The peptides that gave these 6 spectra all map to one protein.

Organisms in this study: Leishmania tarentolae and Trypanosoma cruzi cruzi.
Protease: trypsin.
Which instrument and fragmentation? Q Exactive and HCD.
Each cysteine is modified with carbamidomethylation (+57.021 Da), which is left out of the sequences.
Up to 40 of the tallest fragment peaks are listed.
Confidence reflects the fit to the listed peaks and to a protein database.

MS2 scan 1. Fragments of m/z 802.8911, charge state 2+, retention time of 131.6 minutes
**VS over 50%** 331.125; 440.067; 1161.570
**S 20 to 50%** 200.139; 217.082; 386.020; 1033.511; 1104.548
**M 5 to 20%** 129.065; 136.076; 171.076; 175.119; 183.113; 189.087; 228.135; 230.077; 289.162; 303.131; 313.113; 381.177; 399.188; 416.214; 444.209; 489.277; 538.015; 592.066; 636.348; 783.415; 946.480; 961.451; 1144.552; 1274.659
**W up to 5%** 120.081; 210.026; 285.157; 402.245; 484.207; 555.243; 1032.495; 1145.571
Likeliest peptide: TDNIGASYFFSLNR (high)
Labelled peaks: y10 at 1161.570 | b3 at 331.125 | b2 at 217.082 | y8 at 1033.511 | int(NI-CO) at 200.139 | y9 at 1104.548 | y6 at 783.415 | y7 at 946.480 | y1 at 175.119 | y4 at 489.277 | y5 at 636.348 | a4 at 416.214 | a2 at 189.087 | y11 at 1274.659 | int(NI) at 228.135 | int(GA) at 129.065 | int(DN) at 230.077 | y2 at 289.162 | a3 at 303.131 | y10-NH3 at 1144.552 | b4 at 444.209 | imm(Y) at 136.076 | b3-H2O at 313.113 | y3 at 402.245 | imm(F) at 120.081 | b6-NH3 at 555.243 | b5-NH3 at 484.207 | int(NIG) at 285.157

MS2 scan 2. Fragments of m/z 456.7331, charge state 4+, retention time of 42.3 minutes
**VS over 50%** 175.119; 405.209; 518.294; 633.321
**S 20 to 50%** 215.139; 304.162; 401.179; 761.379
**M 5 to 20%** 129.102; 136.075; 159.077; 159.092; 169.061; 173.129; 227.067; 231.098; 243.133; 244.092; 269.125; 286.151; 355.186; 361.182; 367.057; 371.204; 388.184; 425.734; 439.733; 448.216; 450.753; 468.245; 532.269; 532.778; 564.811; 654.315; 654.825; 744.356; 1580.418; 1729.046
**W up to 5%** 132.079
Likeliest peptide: REDRIAHGQQDLTER (high)
Labelled peaks: y3 at 405.209 | y4 at 518.294 | y5 at 633.321 | y1 at 175.119 | y2 at 304.162 | int(LT) at 215.139 | y6 at 761.379 | b3 at 401.179 | b8++ at 468.245 | b2 at 286.151 | y6-NH3 at 744.356 | int(QD) at 244.092 | b9++ at 532.269 | int(TE) at 231.098 | b6++ at 371.204 | b7++ at 439.733 | b2-NH3 at 269.125 | b9+++ at 355.186 | y3-NH3 at 388.184

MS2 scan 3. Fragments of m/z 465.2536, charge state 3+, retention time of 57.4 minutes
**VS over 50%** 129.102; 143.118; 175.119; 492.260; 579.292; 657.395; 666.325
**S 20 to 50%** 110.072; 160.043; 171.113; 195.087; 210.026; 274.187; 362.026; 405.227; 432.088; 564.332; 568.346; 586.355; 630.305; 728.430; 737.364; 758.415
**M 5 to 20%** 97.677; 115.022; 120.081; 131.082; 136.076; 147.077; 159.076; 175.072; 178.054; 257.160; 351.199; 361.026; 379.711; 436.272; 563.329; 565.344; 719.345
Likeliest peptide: KLLGSSAASSSMVR (high)
Labelled peaks: y6 at 666.325 | y4 at 492.260 | y5 at 579.292 | y1 at 175.119 | b7 at 657.395 | int(LG-CO) at 143.118 | y3 at 405.227 | b6-H2O at 568.346 | b6 at 586.355 | y7 at 737.364 | y2 at 274.187 | b8 at 728.430 | int(LG) at 171.113 | int(SS-CO) at 147.077 | int(SA) at 159.076 | int(SS) at 175.072 | int(SA-CO) at 131.082 | y7-H2O at 719.345 | y2-NH3 at 257.160

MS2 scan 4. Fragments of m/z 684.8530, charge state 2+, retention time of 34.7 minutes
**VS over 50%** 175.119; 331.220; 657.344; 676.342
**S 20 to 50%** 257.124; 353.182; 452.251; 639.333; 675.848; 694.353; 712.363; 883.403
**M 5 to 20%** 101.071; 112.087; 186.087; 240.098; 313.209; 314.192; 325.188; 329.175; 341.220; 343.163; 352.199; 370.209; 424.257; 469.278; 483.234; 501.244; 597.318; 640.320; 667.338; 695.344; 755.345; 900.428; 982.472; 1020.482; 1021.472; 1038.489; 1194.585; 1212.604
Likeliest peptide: QGALVQDGGPDRR (high)
Labelled peaks: y2 at 331.220 | precursor-NH3++ at 676.342 | y6 at 657.344 | y1 at 175.119 | b3 at 257.124 | b4-NH3 at 353.182 | b7 at 712.363 | y6-H2O at 639.333 | precursor-H2O++ at 675.848 | b5-NH3 at 452.251 | b7-H2O at 694.353 | y8-NH3 at 883.403 | b4 at 370.209 | y6-NH3 at 640.320 | y6++ at 329.175 | b2 at 186.087 | y2-H2O at 313.209 | b5 at 469.278 | imm(R-NH3) at 112.087 | b11 at 1038.489 | y7-NH3 at 755.345 | y9-NH3 at 982.472 | b11-H2O at 1020.482 | b4-H2O at 352.199 | y2-NH3 at 314.192 | int(LVQ) at 341.220 | b12 at 1194.585 | int(VQD) at 343.163 | a1 at 101.071 | y8 at 900.428 | b3-NH3 at 240.098

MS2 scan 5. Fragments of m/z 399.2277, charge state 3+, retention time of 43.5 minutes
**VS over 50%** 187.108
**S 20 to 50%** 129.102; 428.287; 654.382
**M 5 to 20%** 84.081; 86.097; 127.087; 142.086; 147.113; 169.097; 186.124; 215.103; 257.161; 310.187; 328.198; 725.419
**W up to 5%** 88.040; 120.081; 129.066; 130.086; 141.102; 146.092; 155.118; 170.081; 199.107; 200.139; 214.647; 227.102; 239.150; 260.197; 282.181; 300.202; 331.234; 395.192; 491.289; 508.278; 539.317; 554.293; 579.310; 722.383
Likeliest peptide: DVAGKAPEPAIK (high)
Labelled peaks: a2 at 187.108 | y1-H2O at 129.102 | y4 at 428.287 | y6 at 654.382 | int(AGKA) at 328.198 | imm(K-NH3) at 84.081 | int(AP) at 169.097 | b2 at 215.103 | int(GK) at 186.124 | y7 at 725.419 | y1 at 147.113 | int(AGK) at 257.161 | imm(L/I) at 86.097 | y1-NH3 at 130.086 | y2 at 260.197 | int(PAI) at 282.181 | int(APEP) at 395.192 | int(PE) at 227.102 | int(AP-CO) at 141.102 | int(PEPAI) at 508.278 | a1 at 88.040 | y10++ at 491.289 | int(AG) at 129.066 | y3 at 331.234 | int(KA) at 200.139 | int(PE-CO) at 199.107 | y5-H2O at 539.317 | y4++ at 214.647

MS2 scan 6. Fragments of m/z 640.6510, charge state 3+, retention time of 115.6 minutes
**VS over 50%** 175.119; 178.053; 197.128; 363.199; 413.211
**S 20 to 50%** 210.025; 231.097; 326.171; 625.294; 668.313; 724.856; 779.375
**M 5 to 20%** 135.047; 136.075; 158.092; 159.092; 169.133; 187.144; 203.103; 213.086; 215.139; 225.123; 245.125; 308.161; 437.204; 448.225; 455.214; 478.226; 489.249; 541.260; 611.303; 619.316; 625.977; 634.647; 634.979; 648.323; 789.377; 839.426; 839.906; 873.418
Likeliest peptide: [-17.0265]-QITEIDRWNRFDTSR (high)
Labelled peaks: y3 at 363.199 | y1 at 175.119 | a2 at 197.128 | b12++ at 779.375 | y11-NH3++ at 724.856 | b3 at 326.171 | int(TE) at 231.097 | y10-NH3++ at 668.313 | y5 at 625.294 | y13-NH3++ at 839.906 | y12-NH3++ at 789.377 | precursor-NH3+++ at 634.979 | y4 at 478.226 | imm(W) at 159.092 | b4-H2O at 437.204 | b3-H2O at 308.161 | int(IT) at 215.139 | y1-NH3 at 158.092 | int(TE-CO) at 203.103 | int(TE-H2O) at 213.086 | b2 at 225.123 | int(IT-CO) at 187.144 | b14++ at 873.418 | b4 at 455.214 | precursor-H2O+++ at 634.647 | b7 at 839.426 | y8++ at 541.260 | y2-NH3 at 245.125 | y9++ at 619.316 | b10++ at 648.323 | y7++ at 448.225

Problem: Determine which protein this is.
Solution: Uncharacterized protein (LtaPh_2719700, A0A640KKQ5, Leishmania tarentolae).

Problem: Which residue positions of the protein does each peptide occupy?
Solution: QGALVQDGGPDRR (430-442), REDRIAHGQQDLTER (498-512), DVAGKAPEPAIK (717-728), KLLGSSAASSSMVR (818-831), QITEIDRWNRFDTSR (1072-1086), TDNIGASYFFSLNR (1132-1145).

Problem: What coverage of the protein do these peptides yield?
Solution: Residue count: 83 covered of 1249 total (7%).